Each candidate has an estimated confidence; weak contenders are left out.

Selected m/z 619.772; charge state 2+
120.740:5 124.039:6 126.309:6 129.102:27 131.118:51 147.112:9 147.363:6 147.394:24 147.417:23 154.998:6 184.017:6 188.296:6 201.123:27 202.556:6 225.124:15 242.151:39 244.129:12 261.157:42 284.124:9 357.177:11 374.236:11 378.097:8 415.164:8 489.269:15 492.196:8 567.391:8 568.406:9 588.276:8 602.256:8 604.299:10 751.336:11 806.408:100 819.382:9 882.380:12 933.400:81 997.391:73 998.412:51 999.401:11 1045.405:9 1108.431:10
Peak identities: 147.112 -> y1, 261.157 -> y2, 374.236 -> y3, 489.269 -> y4, 604.299 -> y5, 751.336 -> y6, 882.380 -> y7, 997.391 -> y8, 242.151 -> b2, 357.177 -> b3, 129.102 -> y1-H2O, 244.129 -> y2-NH3, 933.400 -> y8-CH4SO, 1108.431 -> y9-NH3, 225.124 -> b2-NH3, 378.097 -> internal-M[Oxidation]DD
Best match: LQDMM[Oxidation]DDINK - high; LQDM[Oxidation]MDDINK - very low
Chemical formula: C49H83N13O20S2; Cleavages seen: 8 of 9; Stretches of unproven order: L1-Q2

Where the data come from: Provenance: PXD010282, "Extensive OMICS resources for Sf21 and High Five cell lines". The study's record names Spodoptera frugiperda and Trichoplusia ni. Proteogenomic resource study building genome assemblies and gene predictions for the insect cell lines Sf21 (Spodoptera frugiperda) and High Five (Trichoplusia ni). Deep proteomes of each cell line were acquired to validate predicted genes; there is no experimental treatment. Sample details: strain: High Five; material: cells; extract: tryptic peptides, high pH reversed-phase prefractionated; method: MaxQuant Andromeda peak list, HCD FTMS. The peptides result from digestion with trypsin. Fragment m/z values are singly charged equivalents where a charge could be assigned, and as recorded otherwise.